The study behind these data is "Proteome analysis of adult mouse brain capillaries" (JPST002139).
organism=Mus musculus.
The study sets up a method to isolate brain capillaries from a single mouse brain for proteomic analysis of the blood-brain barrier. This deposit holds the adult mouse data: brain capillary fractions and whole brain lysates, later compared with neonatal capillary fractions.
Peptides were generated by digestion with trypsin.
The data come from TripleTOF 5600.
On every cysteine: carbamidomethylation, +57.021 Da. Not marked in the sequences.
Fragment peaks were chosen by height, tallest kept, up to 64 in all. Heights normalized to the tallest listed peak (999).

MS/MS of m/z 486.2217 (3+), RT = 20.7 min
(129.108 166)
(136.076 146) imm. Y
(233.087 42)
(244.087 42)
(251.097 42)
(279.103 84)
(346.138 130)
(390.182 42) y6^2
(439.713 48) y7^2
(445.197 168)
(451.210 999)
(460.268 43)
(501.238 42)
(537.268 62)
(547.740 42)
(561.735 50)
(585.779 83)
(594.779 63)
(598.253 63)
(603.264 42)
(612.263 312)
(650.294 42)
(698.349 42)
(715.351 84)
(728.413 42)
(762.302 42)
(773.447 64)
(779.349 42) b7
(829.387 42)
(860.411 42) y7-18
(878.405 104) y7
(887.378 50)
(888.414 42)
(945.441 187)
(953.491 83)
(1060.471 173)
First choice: DAQYTVTFSHCK 0.90
PTMs: only the fixed ones
Elemental formula: C63H93N17O21S
Calculated mass: 1455.6453 Da
Share of listed intensity explained: 11%
Measured neutral mass: 1455.643 Da